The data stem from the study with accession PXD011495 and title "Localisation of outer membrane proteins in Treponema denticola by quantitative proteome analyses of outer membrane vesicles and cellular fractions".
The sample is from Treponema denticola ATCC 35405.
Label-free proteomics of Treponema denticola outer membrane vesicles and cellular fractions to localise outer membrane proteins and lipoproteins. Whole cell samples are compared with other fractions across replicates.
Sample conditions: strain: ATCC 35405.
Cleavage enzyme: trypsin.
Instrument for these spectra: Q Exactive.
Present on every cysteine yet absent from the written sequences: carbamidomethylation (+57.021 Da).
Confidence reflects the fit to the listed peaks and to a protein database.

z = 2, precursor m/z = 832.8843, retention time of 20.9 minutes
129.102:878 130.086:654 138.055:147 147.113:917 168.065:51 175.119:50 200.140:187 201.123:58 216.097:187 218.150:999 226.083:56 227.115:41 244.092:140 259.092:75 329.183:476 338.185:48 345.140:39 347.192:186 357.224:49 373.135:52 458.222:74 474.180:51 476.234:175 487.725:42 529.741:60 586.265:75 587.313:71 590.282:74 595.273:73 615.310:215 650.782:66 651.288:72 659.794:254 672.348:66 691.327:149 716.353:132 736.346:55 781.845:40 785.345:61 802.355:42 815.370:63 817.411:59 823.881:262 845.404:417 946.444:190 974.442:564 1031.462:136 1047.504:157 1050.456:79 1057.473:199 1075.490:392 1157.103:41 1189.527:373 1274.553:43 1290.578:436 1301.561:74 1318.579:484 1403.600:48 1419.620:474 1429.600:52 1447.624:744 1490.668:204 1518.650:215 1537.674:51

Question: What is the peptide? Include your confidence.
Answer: ISREETEETNEEAK
ID confidence: confident

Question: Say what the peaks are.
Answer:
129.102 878 y1-H2O
130.086 654 y1-NH3
138.055 147 ?
147.113 917 y1
168.065 51 ?
175.119 50 ?
200.140 187 y2-H2O
201.123 58 b2
216.097 187 internal TN
218.150 999 y2
226.083 56 internal NE-H2O
227.115 41 ?
244.092 140 internal NE
259.092 75 internal EE
329.183 476 y3-H2O
338.185 48 ?
345.140 39 internal ETN
347.192 186 y3
357.224 49 b3
373.135 52 internal NEE
458.222 74 y4-H2O
474.180 51 internal EETN
476.234 175 y4
487.725 42 b8²⁺
529.741 60 b9-NH3²⁺
586.265 75 b10-H2O²⁺
587.313 71 a5
590.282 74 y5
595.273 73 b10²⁺
615.310 215 b5
650.782 66 b11-H2O²⁺
651.288 72 b11-NH3²⁺
659.794 254 b11²⁺
672.348 66 ?
691.327 149 y6
716.353 132 b6
736.346 55 ?
781.845 40 ?
785.345 61 ?
802.355 42 y7-H2O
815.370 63 ?
817.411 59 ?
823.881 262 parent-H2O²⁺
845.404 417 b7
946.444 190 a8
974.442 564 b8
1031.462 136 ?
1047.504 157 ?
1050.456 79 y9
1057.473 199 b9-H2O
1075.490 392 b9
1157.103 41 ?
1189.527 373 b10
1274.553 43 ?
1290.578 436 a11
1301.561 74 b11-NH3
1318.579 484 b11
1403.600 48 ?
1419.620 474 a12
1429.600 52 b12-H2O
1447.624 744 b12
1490.668 204 a13
1518.650 215 b13
1537.674 51 ?

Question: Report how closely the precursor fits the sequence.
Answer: By calculation the m/z is 832.8841, which means an error of +0.2 ppm.

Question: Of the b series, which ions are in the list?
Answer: b2, b3, b5, b6, b7, b8, b9, b10, b11, b12 and b13.